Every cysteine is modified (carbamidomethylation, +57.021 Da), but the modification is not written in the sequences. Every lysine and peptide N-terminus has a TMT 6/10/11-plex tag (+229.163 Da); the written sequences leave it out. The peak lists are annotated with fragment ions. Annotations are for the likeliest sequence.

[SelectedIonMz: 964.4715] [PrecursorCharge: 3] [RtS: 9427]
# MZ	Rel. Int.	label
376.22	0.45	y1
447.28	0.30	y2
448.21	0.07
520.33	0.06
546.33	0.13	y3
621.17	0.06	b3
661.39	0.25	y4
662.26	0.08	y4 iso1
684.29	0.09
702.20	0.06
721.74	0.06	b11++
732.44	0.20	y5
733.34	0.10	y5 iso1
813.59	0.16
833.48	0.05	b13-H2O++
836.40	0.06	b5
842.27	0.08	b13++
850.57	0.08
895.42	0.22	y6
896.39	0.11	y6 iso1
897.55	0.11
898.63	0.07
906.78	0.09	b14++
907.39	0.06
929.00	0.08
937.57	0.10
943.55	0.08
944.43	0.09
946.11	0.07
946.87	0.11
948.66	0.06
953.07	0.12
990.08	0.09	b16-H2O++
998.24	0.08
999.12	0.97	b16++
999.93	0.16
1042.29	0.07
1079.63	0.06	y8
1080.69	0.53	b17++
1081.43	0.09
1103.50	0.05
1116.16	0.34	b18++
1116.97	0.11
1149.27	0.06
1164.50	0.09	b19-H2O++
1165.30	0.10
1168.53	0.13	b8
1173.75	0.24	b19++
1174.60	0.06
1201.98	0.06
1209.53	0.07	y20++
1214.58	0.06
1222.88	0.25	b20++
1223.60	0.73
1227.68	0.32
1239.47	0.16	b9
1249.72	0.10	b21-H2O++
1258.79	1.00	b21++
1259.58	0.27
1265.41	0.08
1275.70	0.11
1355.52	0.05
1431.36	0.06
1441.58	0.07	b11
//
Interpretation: DEFTNTCAADSEIELAYADVAK
Confidence: firm
Other candidates: none found
Elemental formula: C119[13C]8H197N27[15N]2O45S | Theoretical neutral mass: 2890.3948 Da | Error: -0.7 ppm | Share of listed intensity explained: 61% | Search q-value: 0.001

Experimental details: This sample is of Homo sapiens origin. Protein cleavage by trypsin. Instrument used: Orbitrap Fusion. Fragmentation used: CID. Fragment masses are of low resolution, good to about 0.5 m/z.